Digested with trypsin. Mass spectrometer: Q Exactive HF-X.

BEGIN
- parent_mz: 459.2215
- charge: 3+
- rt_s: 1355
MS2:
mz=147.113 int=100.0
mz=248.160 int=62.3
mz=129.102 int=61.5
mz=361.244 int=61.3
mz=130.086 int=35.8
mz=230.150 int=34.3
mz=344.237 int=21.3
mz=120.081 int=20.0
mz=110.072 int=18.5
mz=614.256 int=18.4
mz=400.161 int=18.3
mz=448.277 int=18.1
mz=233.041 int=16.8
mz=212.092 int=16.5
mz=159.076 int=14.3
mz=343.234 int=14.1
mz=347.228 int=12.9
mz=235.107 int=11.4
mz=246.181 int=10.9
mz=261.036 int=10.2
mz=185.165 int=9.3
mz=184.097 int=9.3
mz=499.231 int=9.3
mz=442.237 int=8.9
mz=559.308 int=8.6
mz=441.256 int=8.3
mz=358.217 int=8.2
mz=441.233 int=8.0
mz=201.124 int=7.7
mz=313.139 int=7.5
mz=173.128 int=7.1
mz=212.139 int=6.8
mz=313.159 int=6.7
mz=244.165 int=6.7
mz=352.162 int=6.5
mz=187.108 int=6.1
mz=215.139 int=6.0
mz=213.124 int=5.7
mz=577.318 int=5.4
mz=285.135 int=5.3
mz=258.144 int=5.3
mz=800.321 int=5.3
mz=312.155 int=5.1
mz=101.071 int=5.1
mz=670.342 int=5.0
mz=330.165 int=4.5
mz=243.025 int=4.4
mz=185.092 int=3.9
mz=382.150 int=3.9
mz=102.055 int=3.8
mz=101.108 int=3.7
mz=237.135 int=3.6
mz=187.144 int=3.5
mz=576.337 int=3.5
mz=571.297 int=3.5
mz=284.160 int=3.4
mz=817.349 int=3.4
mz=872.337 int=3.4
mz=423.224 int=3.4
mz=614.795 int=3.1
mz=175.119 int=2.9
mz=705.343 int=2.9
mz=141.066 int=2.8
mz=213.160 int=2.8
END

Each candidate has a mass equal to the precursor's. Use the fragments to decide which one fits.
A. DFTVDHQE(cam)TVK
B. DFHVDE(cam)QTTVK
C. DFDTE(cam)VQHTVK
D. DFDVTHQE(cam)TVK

Answer: B

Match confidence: 90%
Fragment annotation:
mz,ion
147.113,y1
246.181,y2
347.228,y3
448.277,y4
576.337,y5
400.161,b3
499.231,b4
614.256,b5
800.321,b6
129.102,y1-H2O
130.086,y1-NH3
559.308,y5-NH3
382.150,b3-H2O
235.107,a2
352.162,internal-HVD
101.071,imm Q
101.108,imm K
110.072,imm H
120.081,imm F